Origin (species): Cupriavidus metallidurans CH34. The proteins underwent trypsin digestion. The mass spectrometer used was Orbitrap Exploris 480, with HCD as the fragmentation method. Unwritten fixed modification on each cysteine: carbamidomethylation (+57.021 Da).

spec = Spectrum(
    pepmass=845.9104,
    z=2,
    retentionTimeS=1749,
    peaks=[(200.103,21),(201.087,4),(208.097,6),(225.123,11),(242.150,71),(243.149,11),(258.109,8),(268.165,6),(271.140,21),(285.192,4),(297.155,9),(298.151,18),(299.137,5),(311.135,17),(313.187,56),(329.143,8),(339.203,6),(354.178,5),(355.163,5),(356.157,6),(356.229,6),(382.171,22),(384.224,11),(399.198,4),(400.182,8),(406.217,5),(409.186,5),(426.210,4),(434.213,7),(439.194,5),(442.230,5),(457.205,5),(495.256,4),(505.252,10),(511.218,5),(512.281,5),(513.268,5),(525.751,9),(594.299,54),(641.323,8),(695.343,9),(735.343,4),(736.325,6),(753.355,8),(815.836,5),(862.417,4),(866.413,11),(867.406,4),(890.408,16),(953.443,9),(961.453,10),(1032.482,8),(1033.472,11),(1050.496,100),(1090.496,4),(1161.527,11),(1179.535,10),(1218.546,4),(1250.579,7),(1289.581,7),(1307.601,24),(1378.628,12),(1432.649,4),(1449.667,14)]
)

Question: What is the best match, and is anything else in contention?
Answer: LQAAGAEPSGNTPAQHAA
ID confidence: 99%
Other candidates: -

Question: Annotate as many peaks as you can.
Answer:
ion	m/z
QA internal	200.103
AE internal	201.087
b2-NH3	225.123
b2	242.150
GAE internal	258.109
QAA internal	271.140
a3	285.192
PAQ internal	297.155
y3	298.151
b3	313.187
AGAE internal	329.143
GAEP internal	355.163
PSGN internal	356.157
a4	356.229
b4	384.224
y4-NH3	409.186
y4	426.210
PAQH internal	434.213
PSGNT internal	457.205
b6-NH3	495.256
PAQHA internal	505.252
b6	512.281
y11^2	525.751
y6	594.299
b7	641.323
y7	695.343
y9	866.413
y10	953.443
y11-H2O	1032.482
y11-NH3	1033.472
y11	1050.496
y12-H2O	1161.527
y12	1179.535
y13	1250.579
y14-H2O	1289.581
y14	1307.601
y15	1378.628
y16-NH3	1432.649
y16	1449.667

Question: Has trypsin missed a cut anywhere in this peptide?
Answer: No.